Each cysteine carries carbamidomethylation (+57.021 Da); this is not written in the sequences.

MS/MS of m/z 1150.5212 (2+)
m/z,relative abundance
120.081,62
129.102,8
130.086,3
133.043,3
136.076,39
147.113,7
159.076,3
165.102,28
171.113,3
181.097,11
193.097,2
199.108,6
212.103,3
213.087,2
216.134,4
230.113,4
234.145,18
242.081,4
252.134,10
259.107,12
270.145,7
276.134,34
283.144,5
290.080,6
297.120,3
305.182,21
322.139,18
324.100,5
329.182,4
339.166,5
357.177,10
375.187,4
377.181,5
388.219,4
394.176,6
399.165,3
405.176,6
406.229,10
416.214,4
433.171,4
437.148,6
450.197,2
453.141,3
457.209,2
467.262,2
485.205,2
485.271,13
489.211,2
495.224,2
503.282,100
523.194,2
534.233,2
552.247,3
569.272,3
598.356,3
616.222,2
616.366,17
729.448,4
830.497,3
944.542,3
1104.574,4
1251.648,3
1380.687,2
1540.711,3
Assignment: FQTGYYCEFCNTLLPTASK, 99%
Modified residues: only the fixed ones | Formula: C103H150N24O32S2 | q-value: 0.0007
Peak identities:
ion	m/z
imm(F)	120.081
y1-H2O	129.102
y1-NH3	130.086
imm(C(cam))	133.043
imm(Y)	136.076
y1	147.113
internal TG	159.076
internal PT-CO	171.113
internal PT-H2O	181.097
internal PT	199.108
internal QT-H2O	212.103
y2-H2O	216.134
internal QT	230.113
y2	234.145
internal PTA-H2O	252.134
b2-NH3	259.107
internal PTA	270.145
b2	276.134
internal CE	290.080
y3	305.182
internal TGY	322.139
internal YC	324.100
internal NTL	329.182
internal PTAS	357.177
b3	377.181
y4-H2O	388.219
y4	406.229
internal CEF	437.148
internal QTGY	450.197
internal YCE	453.141
internal TGYY	485.205
y5-H2O	485.271
internal CNTL	489.211
y5	503.282
internal FCNT	523.194
y6-H2O	598.356
y6	616.366
y7	729.448
y8	830.497
y9	944.542
y10	1104.574
y11	1251.648
y12	1380.687
y13	1540.711

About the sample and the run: Organisms in this study: Spodoptera frugiperda and Trichoplusia ni. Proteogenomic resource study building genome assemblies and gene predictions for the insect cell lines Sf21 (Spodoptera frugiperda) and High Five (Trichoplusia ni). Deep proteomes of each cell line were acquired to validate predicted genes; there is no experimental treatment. The sample was digested using trypsin. Fragments with a clear isotope pattern were recalculated as singly charged ions.